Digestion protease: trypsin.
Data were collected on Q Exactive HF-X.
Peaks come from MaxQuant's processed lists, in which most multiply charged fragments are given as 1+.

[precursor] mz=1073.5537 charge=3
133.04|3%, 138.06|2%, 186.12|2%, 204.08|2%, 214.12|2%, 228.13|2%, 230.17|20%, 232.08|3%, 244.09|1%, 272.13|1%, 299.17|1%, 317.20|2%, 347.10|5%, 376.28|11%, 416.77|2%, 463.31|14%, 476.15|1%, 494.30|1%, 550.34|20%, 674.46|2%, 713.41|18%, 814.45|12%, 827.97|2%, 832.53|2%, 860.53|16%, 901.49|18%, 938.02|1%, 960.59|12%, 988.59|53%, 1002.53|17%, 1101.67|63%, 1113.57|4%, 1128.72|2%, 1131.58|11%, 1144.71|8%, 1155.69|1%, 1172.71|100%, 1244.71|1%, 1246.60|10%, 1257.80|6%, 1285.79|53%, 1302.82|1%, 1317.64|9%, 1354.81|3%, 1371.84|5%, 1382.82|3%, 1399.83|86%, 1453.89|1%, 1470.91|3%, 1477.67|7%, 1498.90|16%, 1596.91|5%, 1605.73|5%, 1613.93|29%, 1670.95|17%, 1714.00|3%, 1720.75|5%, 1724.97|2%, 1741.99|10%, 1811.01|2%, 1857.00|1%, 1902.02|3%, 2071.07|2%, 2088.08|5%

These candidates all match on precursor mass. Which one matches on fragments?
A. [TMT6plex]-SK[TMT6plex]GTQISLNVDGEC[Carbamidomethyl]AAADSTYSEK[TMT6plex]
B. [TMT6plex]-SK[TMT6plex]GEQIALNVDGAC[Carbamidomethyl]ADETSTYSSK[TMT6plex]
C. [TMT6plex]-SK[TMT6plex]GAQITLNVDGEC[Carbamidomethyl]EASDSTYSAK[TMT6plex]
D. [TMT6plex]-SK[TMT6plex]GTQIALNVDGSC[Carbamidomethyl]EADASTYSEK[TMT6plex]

Option B. Matched fragment ions of the b and y series: 6 for A, 27 for B, 7 for C and 10 for D.

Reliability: high, 99%
Annotation:
| m/z | ion |
|---|---|
| 376.28 | y1 |
| 463.31 | y2 |
| 550.34 | y3 |
| 713.41 | y4 |
| 814.45 | y5 |
| 901.49 | y6 |
| 1002.53 | y7 |
| 1131.58 | y8 |
| 1246.60 | y9 |
| 1317.64 | y10 |
| 1477.67 | y11 |
| 1605.73 | y13 |
| 1720.75 | y14 |
| 317.20 | b1 |
| 674.46 | b2 |
| 860.53 | b4 |
| 988.59 | b5 |
| 1101.67 | b6 |
| 1172.71 | b7 |
| 1285.79 | b8 |
| 1399.83 | b9 |
| 1498.90 | b10 |
| 1613.93 | b11 |
| 1670.95 | b12 |
| 1741.99 | b13 |
| 1902.02 | b14 |
| 2088.08 | b16 |
| 1113.57 | y8-H2O |
| 1155.69 | b7-NH3 |
| 1382.82 | b9-NH3 |
| 1596.91 | b11-NH3 |
| 1724.97 | b13-NH3 |
| 2071.07 | b16-NH3 |
| 832.53 | a4 |
| 960.59 | a5 |
| 1144.71 | a7 |
| 1257.80 | a8 |
| 1371.84 | a9 |
| 1470.91 | a10 |
| 1714.00 | a13 |
| 186.12 | internal-NV-CO |
| 204.08 | internal-AC[Carbamidomethyl]-CO |
| 214.12 | internal-NV |
| 228.13 | internal-LN |
| 232.08 | internal-AC[Carbamidomethyl] |
| 244.09 | internal-DGA |
| 272.13 | internal-VDG |
| 299.17 | internal-ALN |
| 347.10 | internal-C[Carbamidomethyl]AD |
| 476.15 | internal-C[Carbamidomethyl]ADE |
| 133.04 | immonium C(cam) |
| 230.17 | whole tag |